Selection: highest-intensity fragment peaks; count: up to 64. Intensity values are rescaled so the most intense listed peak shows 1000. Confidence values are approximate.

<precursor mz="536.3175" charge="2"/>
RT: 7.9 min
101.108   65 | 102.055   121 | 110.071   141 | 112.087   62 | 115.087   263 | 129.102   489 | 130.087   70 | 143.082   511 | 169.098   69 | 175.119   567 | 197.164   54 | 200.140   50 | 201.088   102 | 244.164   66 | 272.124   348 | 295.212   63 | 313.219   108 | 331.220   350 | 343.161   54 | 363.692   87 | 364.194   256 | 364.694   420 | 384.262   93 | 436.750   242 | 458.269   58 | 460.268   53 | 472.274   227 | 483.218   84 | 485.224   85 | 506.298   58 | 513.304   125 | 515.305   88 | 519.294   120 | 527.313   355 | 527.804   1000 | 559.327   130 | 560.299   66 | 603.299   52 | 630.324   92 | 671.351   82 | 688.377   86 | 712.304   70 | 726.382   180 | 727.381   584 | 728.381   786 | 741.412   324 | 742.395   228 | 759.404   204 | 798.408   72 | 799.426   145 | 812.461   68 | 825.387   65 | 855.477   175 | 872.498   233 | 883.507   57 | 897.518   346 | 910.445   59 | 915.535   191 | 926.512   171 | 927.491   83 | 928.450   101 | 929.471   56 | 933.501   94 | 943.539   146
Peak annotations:
| m/z | ion |
|---|---|
| 175.119 | y1 |
| 331.220 | y2 |
| 460.268 | y3 |
| 559.327 | y4 |
| 688.377 | y5 |
| 759.404 | y6 |
| 872.498 | y7 |
| 436.750 | y7++ |
| 943.539 | y8 |
| 472.274 | y8++ |
| 200.140 | b2 |
| 313.219 | b3 |
| 384.262 | b4 |
| 513.304 | b5 |
| 741.412 | b7 |
| 897.518 | b8 |
| 671.351 | y5-NH3 |
| 742.395 | y6-NH3 |
| 855.477 | y7-NH3 |
| 926.512 | y8-NH3 |
| 295.212 | b3-H2O |
| 101.108 | a1 |
| 527.313 | prec-H2O++ |
| 527.804 | prec-NH3++ |
| 201.088 | internal-AE |
| 102.055 | imm(E) |
| 112.087 | imm(R-NH3) |
Candidates:
* KALAEVERR, 99%
Modified residues: none; Formula: C45H82N16O14; Theoretical neutral mass: 1070.6196 Da; Error: +0.8 ppm; Intensity explained: 48%; Backbone bonds with an ion: 8 of 8; From protein: Glycosyl hydrolase family 98 putative carbohydrate binding module (Amuc_1438, B2UKY7); Position in protein: 456-464

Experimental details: The sample was prepared from Akkermansia muciniphila ATCC BAA-835. Conditions of this sample: strain: MucT (ATCC BAA-835); material: cells; medium: basal medium; treatment: vehicle control; time: 12 h. The sample was digested using trypsin. Measured on Orbitrap Exploris 480 (HCD).